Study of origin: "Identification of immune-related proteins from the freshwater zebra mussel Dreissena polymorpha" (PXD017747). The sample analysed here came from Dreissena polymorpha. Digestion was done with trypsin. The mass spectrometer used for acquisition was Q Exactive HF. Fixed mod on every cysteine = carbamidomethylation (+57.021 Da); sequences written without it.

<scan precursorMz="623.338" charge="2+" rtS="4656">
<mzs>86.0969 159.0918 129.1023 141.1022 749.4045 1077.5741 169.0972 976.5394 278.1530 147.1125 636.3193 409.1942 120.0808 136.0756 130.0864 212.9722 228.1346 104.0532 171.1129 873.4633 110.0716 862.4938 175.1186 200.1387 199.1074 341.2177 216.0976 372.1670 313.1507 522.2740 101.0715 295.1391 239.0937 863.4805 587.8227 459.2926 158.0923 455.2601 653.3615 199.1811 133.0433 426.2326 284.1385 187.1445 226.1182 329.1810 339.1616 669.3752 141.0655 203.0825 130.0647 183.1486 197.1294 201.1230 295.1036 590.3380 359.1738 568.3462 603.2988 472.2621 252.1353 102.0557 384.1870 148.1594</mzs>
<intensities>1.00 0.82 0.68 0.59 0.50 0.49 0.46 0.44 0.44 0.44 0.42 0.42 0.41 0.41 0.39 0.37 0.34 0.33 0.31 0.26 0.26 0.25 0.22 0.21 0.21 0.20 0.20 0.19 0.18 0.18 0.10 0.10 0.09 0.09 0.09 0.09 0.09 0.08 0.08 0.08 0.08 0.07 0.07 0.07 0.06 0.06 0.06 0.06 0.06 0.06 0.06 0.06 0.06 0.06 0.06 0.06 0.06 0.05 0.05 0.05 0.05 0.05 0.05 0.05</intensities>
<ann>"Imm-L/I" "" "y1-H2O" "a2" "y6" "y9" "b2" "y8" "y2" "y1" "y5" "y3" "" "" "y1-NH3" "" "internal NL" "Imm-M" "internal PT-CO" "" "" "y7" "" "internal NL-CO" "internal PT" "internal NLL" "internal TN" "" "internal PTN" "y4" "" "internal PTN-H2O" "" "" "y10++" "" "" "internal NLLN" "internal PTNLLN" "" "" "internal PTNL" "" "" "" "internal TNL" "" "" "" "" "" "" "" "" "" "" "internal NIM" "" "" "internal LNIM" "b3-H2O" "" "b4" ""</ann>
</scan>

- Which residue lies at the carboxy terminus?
  Lysine, K.

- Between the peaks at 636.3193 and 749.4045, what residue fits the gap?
  The gap is 113.0852, which matches leucine or isoleucine (L/I), residue mass 113.0841.

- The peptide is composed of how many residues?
  Peptide length = 11 residues.

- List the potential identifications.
  APTNLLNIMMK
Confidence: 0.99

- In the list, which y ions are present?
  y1, y2, y3, y4, y5, y6, y7, y8, y9 and y10.